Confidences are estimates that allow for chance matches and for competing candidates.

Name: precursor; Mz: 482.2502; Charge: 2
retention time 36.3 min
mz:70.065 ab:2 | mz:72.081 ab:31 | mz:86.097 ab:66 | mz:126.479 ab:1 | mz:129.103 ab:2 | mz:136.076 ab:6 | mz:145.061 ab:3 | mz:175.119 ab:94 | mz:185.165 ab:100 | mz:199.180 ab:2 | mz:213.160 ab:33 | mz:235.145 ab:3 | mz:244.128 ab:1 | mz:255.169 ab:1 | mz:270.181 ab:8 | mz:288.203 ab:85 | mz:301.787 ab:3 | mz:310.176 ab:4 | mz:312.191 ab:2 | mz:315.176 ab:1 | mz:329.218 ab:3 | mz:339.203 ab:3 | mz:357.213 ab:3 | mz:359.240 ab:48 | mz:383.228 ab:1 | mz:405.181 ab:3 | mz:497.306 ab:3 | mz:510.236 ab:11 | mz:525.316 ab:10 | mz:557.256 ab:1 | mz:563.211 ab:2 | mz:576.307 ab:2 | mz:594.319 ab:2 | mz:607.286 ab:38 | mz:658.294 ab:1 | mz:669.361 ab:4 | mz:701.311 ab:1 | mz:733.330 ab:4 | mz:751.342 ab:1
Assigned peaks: 175.119 y1 +R, 288.203 y2 +I, 359.240 y3 +A, 510.236 y4 +C[Trioxidation], 607.286 y5 +P, 751.342 y7 +GS, 213.160 b2 +LV, 270.181 b3 +G, 357.213 b4 +S, 733.330 y7-H2O, 339.203 b4-H2O, 185.165 a2, 329.218 a4, 145.061 GS internal, 244.128 VGS internal, 70.065 imm P, 72.081 imm V, 86.097 imm L/I
Possible sequences:
1. LVGSPC[Trioxidation]AIR (confidence 0.90)
Chemical formula: C39H70N12O14S | Share of listed intensity explained: 91% | Backbone bonds with an ion: 7 of 8 | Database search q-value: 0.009 | Protein: Histidine kinase/HSP90-like ATPase domain-containing protein (SMACR_04445, A0A8S8ZWW4) | Species: Sordaria macrospora

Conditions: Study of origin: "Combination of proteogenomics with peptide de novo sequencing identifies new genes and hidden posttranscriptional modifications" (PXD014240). The sample originates from Sordaria macrospora. For digestion, trypsin was used.